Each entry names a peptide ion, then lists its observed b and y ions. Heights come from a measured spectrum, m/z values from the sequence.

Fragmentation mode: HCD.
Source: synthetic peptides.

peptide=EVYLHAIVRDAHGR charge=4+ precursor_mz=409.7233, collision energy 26
1) 175.119;4 (y1+)
2) 185.103;1 (y3++)
3) 220.622;6 (y4++)
4) 229.118;3 (b2+)
5) 232.140;5 (y2+)
6) 332.190;5 (y9+++)
7) 361.210;1 (b9+++)
8) 377.876;100 (y10+++)
9) 405.720;12 (y7++)
10) 415.571;35 (y11+++)
11) 440.236;4 (y4+)
12) 462.262;13 (y8++)
13) 463.261;2 (b8++)
14) 469.925;63 (y12+++)
15) 497.781;51 (y9++)
16) 502.948;3 (y13+++)
17) 566.310;51 (y10++)
18) 622.852;7 (y11++)
19) 704.384;3 (y12++)

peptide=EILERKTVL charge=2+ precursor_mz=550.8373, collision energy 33
1) 132.102;11 (y1+)
2) 231.170;20 (y2+)
3) 243.134;46 (b2+)
4) 308.711;2 (y5++)
5) 332.218;2 (y3+)
6) 356.218;3 (b3+)
7) 373.232;4 (y6++)
8) 385.232;1 (b6++)
9) 429.774;34 (y7++)
10) 435.756;21 (b7++)
11) 460.313;4 (y4+)
12) 485.290;28 (b8++)
13) 486.316;22 (y8++)
14) 616.414;19 (y5+)
15) 641.362;4 (b5+)
16) 745.457;41 (y6+)
17) 769.457;18 (b6+)
18) 858.541;100 (y7+)
19) 870.504;12 (b7+)
20) 969.573;5 (b8+)
21) 971.625;3 (y8+)

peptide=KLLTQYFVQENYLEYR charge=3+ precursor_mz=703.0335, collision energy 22
1) 175.119;10 (y1+)
2) 242.186;3 (b2+)
3) 290.658;2 (y4++)
4) 292.692;1 (b5++)
5) 338.182;39 (y2+)
6) 355.270;15 (b3+)
7) 372.190;5 (y5++)
8) 374.224;10 (b6++)
9) 429.211;9 (y6++)
10) 447.758;36 (b7++)
11) 456.318;10 (b4+)
12) 467.225;57 (y3+)
13) 493.733;8 (y7++)
14) 497.292;30 (b8++)
15) 557.762;43 (y8++)
16) 561.321;22 (b9++)
17) 580.309;100 (y4+)
18) 584.377;22 (b5+)
19) 607.296;18 (y9++)
20) 625.843;29 (b10++)
21) 680.830;6 (y10++)
22) 682.864;22 (b11++)
23) 743.372;45 (y5+)
24) 747.440;59 (b6+)
25) 762.362;7 (y11++)
26) 764.396;41 (b12++)
27) 820.938;5 (b13++)
28) 826.391;2 (y12++)
29) 857.415;68 (y6+)
30) 876.915;5 (y13++)
31) 885.459;4 (b14++)
32) 894.508;88 (b7+)
33) 933.457;1 (y14++)
34) 966.991;1 (b15++)
35) 986.458;66 (y7+)
36) 993.577;64 (b8+)
37) 1114.516;46 (y8+)
38) 1121.635;16 (b9+)
39) 1213.585;9 (y9+)
40) 1250.678;6 (b10+)
41) 1360.653;2 (y10+)
42) 1364.721;4 (b11+)
43) 1527.784;1 (b12+)

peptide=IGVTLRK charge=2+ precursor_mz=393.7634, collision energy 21
1) 147.113;5 (y1+)
2) 171.113;26 (b2+)
3) 259.176;2 (y4++)
4) 270.181;10 (b3+)
5) 303.214;3 (y2+)
6) 308.711;42 (y5++)
7) 320.711;2 (b6++)
8) 337.221;73 (y6++)
9) 371.229;3 (b4+)
10) 416.298;12 (y3+)
11) 517.346;65 (y4+)
12) 616.414;30 (y5+)
13) 640.414;6 (b6+)
14) 673.436;100 (y6+)

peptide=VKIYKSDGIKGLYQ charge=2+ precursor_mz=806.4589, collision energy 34
1) 147.076;79 (y1+)
2) 228.171;100 (b2+)
3) 310.140;81 (y2+)
4) 341.255;74 (b3+)
5) 480.245;5 (y4+)
6) 504.318;13 (b4+)
7) 554.803;12 (y10++)
8) 595.351;18 (b11++)
9) 608.340;61 (y5+)
10) 632.413;14 (b5+)
11) 636.335;16 (y11++)
12) 651.893;11 (b12++)
13) 692.877;9 (y12++)
14) 733.424;12 (b13++)
15) 756.925;14 (y13++)
16) 778.446;30 (y7+)
17) 891.493;5 (b8+)
18) 893.473;10 (y8+)
19) 980.505;43 (y9+)
20) 1004.578;27 (b9+)
21) 1108.600;42 (y10+)
22) 1132.672;9 (b10+)
23) 1189.694;7 (b11+)
24) 1271.663;46 (y11+)
25) 1302.778;19 (b12+)
26) 1384.747;19 (y12+)
27) 1465.841;4 (b13+)

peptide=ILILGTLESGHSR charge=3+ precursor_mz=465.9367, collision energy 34
1) 175.119;38 (y1+)
2) 200.109;2 (y3++)
3) 227.175;100 (b2+)
4) 262.151;9 (y2+)
5) 272.135;9 (y5++)
6) 336.657;5 (y6++)
7) 340.259;9 (b3+)
8) 393.199;16 (y7++)
9) 399.210;5 (y3+)
10) 443.723;13 (y8++)
11) 456.231;17 (y4+)
12) 472.233;29 (y9++)
13) 528.775;21 (y10++)
14) 543.263;60 (y5+)
15) 585.317;8 (y11++)
16) 672.306;67 (y6+)
17) 785.390;31 (y7+)
18) 886.438;10 (y8+)
19) 943.459;69 (y9+)
20) 1056.543;19 (y10+)

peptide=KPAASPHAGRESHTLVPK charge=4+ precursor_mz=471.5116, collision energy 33
1) 147.113;26 (y1+)
2) 226.155;27 (b2+)
3) 244.166;100 (y2+)
4) 343.234;6 (y3+)
5) 442.894;9 (b13+++)
6) 444.577;3 (y12+++)
7) 455.261;6 (b5+)
8) 476.576;18 (b14+++)
9) 514.271;12 (b15+++)
10) 547.294;3 (b16+++)
11) 553.297;7 (y16+++)
12) 579.645;3 (b17+++)
13) 585.648;19 (y17+++)
14) 597.833;8 (y11++)
15) 663.837;6 (b13++)
16) 666.363;4 (y12++)
17) 714.361;7 (b14++)
18) 714.889;14 (y13++)
19) 758.405;5 (y14++)
20) 770.903;3 (b15++)
21) 793.924;12 (y15++)
22) 829.442;10 (y16++)